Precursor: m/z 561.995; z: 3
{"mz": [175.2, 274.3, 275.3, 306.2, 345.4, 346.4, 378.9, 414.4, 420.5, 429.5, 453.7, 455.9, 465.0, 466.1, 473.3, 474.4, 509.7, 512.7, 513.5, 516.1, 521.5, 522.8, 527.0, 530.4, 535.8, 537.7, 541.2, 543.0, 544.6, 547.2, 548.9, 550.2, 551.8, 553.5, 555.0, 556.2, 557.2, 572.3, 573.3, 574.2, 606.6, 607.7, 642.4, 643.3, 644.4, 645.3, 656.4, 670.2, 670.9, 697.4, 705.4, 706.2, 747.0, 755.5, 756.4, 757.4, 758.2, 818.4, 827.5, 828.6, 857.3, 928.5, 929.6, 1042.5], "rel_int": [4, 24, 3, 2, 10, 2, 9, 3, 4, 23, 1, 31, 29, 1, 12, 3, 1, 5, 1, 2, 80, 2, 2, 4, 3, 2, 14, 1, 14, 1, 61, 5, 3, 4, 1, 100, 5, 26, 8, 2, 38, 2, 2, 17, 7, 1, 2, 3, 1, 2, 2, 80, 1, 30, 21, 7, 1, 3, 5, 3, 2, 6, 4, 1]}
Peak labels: 175.2: y1, 274.3: y2, 345.4: y3, 473.3: y4, 572.3: y5, 378.9: y7²⁺, 827.5: y8, 414.4: y8²⁺, 429.5: b6²⁺, 521.5: b8²⁺, 606.6: b10²⁺, 706.2: b12²⁺, 755.5: b13²⁺, 455.9: b7-H2O²⁺ or y9-H2O²⁺, 465.0: y9²⁺ or b7²⁺, 643.3: y6 or y12²⁺, 556.2: p-H2O³⁺, 474.4: y4 isotope, 573.3: y5 isotope, 828.6: y8 isotope
Top hit: (+229.16)-LGNQNTALAVQAVR (99%)
Elemental formula: C69[13C]4H127N22[15N]O22; Share of listed intensity explained: 71%; Bonds covered: 8 of 13; Protein match: Arf-GAP with GTPase, ANK repeat and PH domain-containing protein 3 (Agap3, Q8VHH5); Precursor neutral mass: 1682.963 Da; Order not fixed by the main ion series: L1-T6

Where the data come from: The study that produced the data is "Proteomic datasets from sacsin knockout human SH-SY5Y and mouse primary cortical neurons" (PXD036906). Organism of origin: Mus musculus. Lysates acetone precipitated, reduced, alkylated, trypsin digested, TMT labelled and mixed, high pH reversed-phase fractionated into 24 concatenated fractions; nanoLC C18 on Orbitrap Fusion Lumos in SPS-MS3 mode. Protease for the digest: trypsin. Peptide fragmentation: CID. Low-resolution MS/MS; allow 0.5 m/z on fragment masses.